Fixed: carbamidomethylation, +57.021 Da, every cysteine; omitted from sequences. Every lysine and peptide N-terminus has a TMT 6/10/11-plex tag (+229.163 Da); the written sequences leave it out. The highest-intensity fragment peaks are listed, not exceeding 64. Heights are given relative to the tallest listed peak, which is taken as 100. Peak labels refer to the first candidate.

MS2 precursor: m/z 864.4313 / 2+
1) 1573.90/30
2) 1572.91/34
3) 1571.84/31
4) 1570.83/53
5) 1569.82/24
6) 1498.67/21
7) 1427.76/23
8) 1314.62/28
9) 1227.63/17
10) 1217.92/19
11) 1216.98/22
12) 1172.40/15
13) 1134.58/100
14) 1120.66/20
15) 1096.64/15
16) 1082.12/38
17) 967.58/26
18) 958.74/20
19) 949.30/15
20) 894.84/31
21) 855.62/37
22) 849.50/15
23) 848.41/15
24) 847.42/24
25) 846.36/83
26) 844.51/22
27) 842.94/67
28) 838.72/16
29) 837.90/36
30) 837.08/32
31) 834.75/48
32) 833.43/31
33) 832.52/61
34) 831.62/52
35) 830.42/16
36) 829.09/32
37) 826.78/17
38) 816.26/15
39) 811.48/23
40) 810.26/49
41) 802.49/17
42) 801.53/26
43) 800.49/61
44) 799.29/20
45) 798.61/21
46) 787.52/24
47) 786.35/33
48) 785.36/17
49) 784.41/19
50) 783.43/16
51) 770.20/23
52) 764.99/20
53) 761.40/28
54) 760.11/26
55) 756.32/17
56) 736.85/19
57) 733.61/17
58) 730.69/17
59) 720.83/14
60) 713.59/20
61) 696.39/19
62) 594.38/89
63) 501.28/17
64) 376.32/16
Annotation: 376.32 = y1+ | 594.38 = y3+ | 967.58 = y6+ | 1096.64 = y7+ | 1227.63 = y8+ | 1314.62 = y9+ | 1427.76 = y10+ | 501.28 = b3+ | 761.40 = b5+ | 1134.58 = b8+ | 855.62 = parent-H2O++
Ranking: {"ALSMEEEDSMK": 0.99}
PTMs: only the fixed ones | Theoretical neutral mass: 1726.8523 Da | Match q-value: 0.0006 | Taxon: Mus musculus | Order not fixed by the main ion series: E6-D8, S9-M10

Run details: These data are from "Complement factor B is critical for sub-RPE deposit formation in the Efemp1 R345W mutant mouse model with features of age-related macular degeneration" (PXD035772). Source organism: Mus musculus. Digested with trypsin. Run on Orbitrap Fusion Lumos, fragmented with CID. Fragment m/z values are accurate only to about 0.5.